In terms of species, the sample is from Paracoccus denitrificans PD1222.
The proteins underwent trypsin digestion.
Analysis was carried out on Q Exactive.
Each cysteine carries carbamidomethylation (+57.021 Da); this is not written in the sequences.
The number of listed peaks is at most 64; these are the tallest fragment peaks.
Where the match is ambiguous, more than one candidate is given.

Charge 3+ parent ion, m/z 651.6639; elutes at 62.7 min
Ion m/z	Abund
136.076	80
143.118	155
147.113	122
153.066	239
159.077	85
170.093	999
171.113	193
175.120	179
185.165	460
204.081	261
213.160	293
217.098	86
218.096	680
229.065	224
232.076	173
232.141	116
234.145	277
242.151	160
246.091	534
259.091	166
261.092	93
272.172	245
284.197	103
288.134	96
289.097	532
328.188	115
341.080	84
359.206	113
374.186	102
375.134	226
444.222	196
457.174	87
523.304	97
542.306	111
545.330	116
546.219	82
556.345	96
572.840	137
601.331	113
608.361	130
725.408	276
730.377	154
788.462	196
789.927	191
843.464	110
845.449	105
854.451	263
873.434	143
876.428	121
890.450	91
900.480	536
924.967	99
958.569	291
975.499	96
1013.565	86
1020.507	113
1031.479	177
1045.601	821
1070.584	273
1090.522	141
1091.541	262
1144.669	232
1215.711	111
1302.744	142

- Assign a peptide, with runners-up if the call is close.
  NMEEFSAVSGISRPTISK
Confidence: 99%

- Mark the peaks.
  147.11 y1 | 218.10 a2 | 229.07 b2-NH3 | 234.15 y2 | 246.09 b2 | 375.13 b3 | 523.30 y10 2+ | 545.33 y5 | 572.84 y11 2+ | 608.36 y12 2+ | 725.41 y14 2+ | 788.46 y7 | 789.93 y15 2+ | 845.45 y16-H2O 2+ | 854.45 y16 2+ | 958.57 y9 | 1045.60 y10 | 1144.67 y11 | 1215.71 y12 | 1302.74 y13

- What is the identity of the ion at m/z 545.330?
  m/z 545.330 is due to y5, that is, the last 5 residues (PTISK), charge 1+.